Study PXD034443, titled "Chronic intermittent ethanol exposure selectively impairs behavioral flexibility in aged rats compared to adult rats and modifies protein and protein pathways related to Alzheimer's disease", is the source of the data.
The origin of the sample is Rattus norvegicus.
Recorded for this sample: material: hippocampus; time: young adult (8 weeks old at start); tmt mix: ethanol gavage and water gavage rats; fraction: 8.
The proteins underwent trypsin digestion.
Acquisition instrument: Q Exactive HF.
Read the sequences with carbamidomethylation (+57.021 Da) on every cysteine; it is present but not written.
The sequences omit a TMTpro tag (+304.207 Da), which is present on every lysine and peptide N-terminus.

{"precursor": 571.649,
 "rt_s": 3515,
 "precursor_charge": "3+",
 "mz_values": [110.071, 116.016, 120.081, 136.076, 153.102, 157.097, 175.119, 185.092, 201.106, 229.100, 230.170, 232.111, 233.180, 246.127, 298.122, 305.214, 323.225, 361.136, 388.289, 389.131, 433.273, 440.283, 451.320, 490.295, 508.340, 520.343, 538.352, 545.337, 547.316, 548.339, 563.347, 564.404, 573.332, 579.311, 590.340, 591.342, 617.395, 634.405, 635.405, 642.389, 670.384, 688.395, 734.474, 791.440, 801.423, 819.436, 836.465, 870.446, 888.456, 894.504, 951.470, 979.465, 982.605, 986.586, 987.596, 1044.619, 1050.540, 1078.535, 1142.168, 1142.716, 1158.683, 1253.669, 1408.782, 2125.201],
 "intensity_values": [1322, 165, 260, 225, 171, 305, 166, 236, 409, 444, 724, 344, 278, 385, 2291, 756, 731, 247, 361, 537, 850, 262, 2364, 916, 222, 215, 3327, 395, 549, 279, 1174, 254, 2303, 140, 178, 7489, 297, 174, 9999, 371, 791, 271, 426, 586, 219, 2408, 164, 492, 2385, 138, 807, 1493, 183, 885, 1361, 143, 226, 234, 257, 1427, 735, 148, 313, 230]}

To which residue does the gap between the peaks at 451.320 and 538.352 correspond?
That is a gap of 87.032, so it matches serine (S) (residue mass 87.032).

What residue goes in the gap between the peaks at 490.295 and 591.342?
It works out to 101.047, which fits threonine (T) (residue mass 101.048).

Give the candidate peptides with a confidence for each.
#1 QGTPMCVPSK, 99%

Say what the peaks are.
157.10: internal PS-CO
185.09: internal PS
201.11: internal PM-CO
229.10: internal PM
305.21: tag ion
389.13: internal PMC
433.27: b1
451.32: y1
490.30: b2
520.34: y2-H2O
538.35: y2
563.35: a3
573.33: b3-H2O
591.34: b3
617.40: y3-H2O
635.41: y3
670.38: b4-H2O
688.40: b4
734.47: y4
791.44: a5
801.42: b5-H2O
819.44: b5
894.50: y5
951.47: a6
979.47: b6
1050.54: a7
1078.54: b7